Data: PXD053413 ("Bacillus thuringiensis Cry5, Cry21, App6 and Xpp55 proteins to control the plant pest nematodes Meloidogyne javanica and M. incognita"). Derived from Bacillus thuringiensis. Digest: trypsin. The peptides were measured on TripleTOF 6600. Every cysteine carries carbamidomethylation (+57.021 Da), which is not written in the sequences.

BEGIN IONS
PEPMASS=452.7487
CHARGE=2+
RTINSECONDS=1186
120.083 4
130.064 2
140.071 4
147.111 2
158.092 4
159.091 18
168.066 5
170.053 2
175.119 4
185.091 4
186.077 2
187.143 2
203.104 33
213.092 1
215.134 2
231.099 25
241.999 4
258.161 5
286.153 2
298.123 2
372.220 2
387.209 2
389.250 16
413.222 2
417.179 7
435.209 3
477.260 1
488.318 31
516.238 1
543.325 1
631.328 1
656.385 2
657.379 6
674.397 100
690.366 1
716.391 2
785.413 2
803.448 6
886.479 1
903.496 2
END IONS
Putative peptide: TEWVTIR
P(correct): 99%
Also possible: none
Mods: none
Chemical formula: C41H65N11O12
Calculated mass: 903.4814 Da
Mass error: +1.6 ppm
Matched intensity: 83%
Bonds covered: 5 of 6
From protein: Cry1518-35 (K9J9Z7)
Residues: 24-30
Neutral mass: 903.483 Da
Stretches of unproven order: T5-I6
Marked peaks:
| m/z | ion |
|---|---|
| 175.119 | y1 |
| 389.250 | y3 |
| 488.318 | y4 |
| 674.397 | y5 |
| 803.448 | y6 |
| 231.099 | b2 |
| 417.179 | b3 |
| 516.238 | b4 |
| 158.092 | y1-NH3 |
| 372.220 | y3-NH3 |
| 656.385 | y5-H2O |
| 657.379 | y5-NH3 |
| 203.104 | a2 |
| 258.161 | int. WV-CO |
| 286.153 | int. WV |
| 159.091 | immonium W |